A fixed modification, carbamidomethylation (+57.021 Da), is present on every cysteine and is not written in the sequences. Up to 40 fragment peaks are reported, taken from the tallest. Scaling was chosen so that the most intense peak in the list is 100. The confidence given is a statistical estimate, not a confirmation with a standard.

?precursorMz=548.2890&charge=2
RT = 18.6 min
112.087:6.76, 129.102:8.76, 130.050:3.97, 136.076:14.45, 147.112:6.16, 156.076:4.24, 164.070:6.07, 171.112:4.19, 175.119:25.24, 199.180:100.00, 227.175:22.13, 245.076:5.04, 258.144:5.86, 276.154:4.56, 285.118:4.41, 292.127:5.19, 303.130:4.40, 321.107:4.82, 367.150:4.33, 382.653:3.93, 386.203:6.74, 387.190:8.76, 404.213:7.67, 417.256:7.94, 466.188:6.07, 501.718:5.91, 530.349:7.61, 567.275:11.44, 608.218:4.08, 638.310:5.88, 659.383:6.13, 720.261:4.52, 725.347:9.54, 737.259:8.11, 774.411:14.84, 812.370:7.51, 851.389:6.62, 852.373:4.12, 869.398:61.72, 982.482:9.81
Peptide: LLGSSAYQEK
Match confidence: 99%
Runners-up: -
Elemental formula: C48H78N12O17; Error: +2.4 ppm; Explained intensity: 70%; Cleavages seen: 9 of 9; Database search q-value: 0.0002; Measured neutral mass: 1094.563 Da; Stretches of unproven order: none
Interpreted peaks:
112.087:6.76 "?", 129.102:8.76 "y1-H2O", 130.050:3.97 "?", 136.076:14.45 "Y immonium", 147.112:6.16 "y1", 156.076:4.24 "?", 164.070:6.07 "?", 171.112:4.19 "internal LG", 175.119:25.24 "?", 199.180:100.00 "a2", 227.175:22.13 "b2", 245.076:5.04 "?", 258.144:5.86 "y2-H2O", 276.154:4.56 "y2", 285.118:4.41 "?", 292.127:5.19 "internal YQ", 303.130:4.40 "internal GSSA", 321.107:4.82 "?", 367.150:4.33 "?", 382.653:3.93 "?", 386.203:6.74 "y3-H2O", 387.190:8.76 "y3-NH3", 404.213:7.67 "y3", 417.256:7.94 "?", 466.188:6.07 "?", 501.718:5.91 "?", 530.349:7.61 "?", 567.275:11.44 "y4", 608.218:4.08 "?", 638.310:5.88 "y5", 659.383:6.13 "?", 720.261:4.52 "?", 725.347:9.54 "y6", 737.259:8.11 "?", 774.411:14.84 "?", 812.370:7.51 "y7", 851.389:6.62 "y8-H2O", 852.373:4.12 "y8-NH3", 869.398:61.72 "y8", 982.482:9.81 "y9"

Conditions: For digestion, trypsin was used. Fragmentation: HCD; instrument: Q Exactive.